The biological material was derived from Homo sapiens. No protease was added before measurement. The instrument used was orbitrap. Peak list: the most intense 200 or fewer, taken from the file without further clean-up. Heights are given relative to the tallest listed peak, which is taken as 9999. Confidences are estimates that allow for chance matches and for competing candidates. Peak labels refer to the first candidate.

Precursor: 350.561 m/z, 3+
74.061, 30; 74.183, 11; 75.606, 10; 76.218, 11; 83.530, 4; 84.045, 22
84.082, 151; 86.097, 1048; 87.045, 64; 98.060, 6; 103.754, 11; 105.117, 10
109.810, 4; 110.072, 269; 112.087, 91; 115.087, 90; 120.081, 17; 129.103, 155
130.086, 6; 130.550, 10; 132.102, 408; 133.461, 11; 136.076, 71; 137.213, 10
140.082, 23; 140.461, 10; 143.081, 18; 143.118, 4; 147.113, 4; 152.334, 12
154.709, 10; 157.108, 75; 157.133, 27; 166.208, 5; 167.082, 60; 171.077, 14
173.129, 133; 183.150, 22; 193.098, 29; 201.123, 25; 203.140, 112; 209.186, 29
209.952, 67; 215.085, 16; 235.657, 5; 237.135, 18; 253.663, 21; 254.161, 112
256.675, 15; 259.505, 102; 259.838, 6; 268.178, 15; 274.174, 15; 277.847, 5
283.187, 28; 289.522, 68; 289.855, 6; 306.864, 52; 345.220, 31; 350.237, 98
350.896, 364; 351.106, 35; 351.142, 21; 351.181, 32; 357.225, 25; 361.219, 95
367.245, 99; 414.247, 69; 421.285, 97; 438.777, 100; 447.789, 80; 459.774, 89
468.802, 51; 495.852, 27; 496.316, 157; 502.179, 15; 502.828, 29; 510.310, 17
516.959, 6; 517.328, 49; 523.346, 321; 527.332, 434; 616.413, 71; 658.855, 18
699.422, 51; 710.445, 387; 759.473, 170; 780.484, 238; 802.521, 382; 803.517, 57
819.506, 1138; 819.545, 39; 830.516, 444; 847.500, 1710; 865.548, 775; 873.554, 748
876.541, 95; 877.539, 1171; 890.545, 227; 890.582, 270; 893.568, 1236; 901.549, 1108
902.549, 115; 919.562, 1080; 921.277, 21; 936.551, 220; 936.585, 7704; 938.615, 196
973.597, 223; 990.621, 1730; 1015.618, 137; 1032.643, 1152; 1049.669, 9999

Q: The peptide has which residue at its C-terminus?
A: It is leucine or isoleucine (L/I).

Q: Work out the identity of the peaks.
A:
86.097: immonium L/I
112.087: immonium R-NH3
132.102: y1
203.140: y2
237.135: b2-NH3
253.663: b4-NH3^2
254.161: b2
274.174: y3
367.245: b3
438.777: y8-NH3^2
523.346: b4
527.332: y5
759.473: b6-NH3
830.516: b7-NH3
876.541: y8-NH3
893.568: y8
901.549: b8-NH3
902.549: b8-NH3 iso1
1049.669: precursor

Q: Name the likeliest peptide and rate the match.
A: RPLRPRAAL [0.99]

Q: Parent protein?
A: Alpha-L-iduronidase (IDUA, P35475), residues 2 to 10.

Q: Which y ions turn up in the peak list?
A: y1, y2, y3, y5 and y8.